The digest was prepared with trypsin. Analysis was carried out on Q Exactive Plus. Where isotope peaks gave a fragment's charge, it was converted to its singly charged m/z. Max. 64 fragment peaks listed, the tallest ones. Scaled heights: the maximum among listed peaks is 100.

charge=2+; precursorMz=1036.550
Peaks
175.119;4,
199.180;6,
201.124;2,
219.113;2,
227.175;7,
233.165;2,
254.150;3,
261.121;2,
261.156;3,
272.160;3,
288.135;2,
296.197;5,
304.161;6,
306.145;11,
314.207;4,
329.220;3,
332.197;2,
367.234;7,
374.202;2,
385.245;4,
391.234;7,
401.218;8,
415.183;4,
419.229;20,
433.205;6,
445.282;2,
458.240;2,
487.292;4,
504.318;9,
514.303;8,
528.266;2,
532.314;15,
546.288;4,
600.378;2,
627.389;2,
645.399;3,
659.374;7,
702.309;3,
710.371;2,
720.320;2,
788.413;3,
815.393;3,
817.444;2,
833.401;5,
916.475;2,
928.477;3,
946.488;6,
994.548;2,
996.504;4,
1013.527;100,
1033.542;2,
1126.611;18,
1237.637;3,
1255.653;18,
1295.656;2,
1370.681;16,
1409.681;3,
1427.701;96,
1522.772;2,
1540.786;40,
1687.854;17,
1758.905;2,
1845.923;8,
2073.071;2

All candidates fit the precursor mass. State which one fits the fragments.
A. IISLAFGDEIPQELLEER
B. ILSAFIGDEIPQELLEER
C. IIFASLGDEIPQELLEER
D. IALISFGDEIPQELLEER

Choice B (ILSAFIGDEIPQELLEER).

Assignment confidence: high, 99%
Fragment matches: 175.119 [y1] | 199.180 [a2] | 201.124 [int(LS)] | 219.113 [int(AF)] | 227.175 [b2] | 254.150 [int(LSA-H2O)] | 272.160 [int(LSA)] | 288.135 [int(SAF-H2O)] | 296.197 [b3-H2O] | 304.161 [y2] | 306.145 [int(SAF)] | 314.207 [b3] | 332.197 [int(AFI)] | 367.234 [b4-H2O] | 385.245 [b4] | 415.183 [int(IGDE)] | 419.229 [int(LSAF)] | 433.205 [y3] | 504.318 [a5] | 514.303 [b5-H2O] | 532.314 [b5] | 546.288 [y4] | 627.389 [b6-H2O] | 645.399 [b6] | 659.374 [y5] | 710.371 [int(PQELLE)] | 788.413 [y6] | 817.444 [b8] | 916.475 [y7] | 928.477 [b9-H2O] | 946.488 [b9] | 996.504 [y8-NH3] | 1013.527 [y8] | 1126.611 [y9] | 1237.637 [y10-H2O] | 1255.653 [y10] | 1370.681 [y11] | 1409.681 [y12-H2O] | 1427.701 [y12] | 1522.772 [y13-H2O] | 1540.786 [y13] | 1687.854 [y14] | 1758.905 [y15] | 1845.923 [y16]